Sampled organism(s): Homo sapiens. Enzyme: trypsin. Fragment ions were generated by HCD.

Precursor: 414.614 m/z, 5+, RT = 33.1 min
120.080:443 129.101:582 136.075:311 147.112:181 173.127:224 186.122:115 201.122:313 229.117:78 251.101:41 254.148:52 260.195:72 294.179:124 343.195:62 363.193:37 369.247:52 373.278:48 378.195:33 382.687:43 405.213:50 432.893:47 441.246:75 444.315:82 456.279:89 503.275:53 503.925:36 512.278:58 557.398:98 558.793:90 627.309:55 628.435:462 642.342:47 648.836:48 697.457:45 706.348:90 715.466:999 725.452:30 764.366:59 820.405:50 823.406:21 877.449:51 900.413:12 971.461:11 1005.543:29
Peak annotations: 147.112: y1, 294.179: y2, 441.246: y3, 512.278: y4, 627.309: y5, 764.366: y6, 382.687: y6²⁺, 877.449: y7, 1005.543: y8, 503.275: y8²⁺, 648.836: y10²⁺, 432.893: y10³⁺, 706.348: y11²⁺, 820.405: y13²⁺, 129.101: y1-H2O, 558.793: y9-NH3²⁺, 120.080: imm. F, 136.075: imm. Y
Putative peptide: MGKIDIDYQKLHDAFFK (confidence 0.99)
Elemental formula: C96H145N23O26S
Calculated monoisotopic mass: 2068.0452 Da
Explained intensity: 43%
Cleavages seen: 11 of 16
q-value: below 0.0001
Organism: Homo sapiens
Measured neutral mass: 2068.034 Da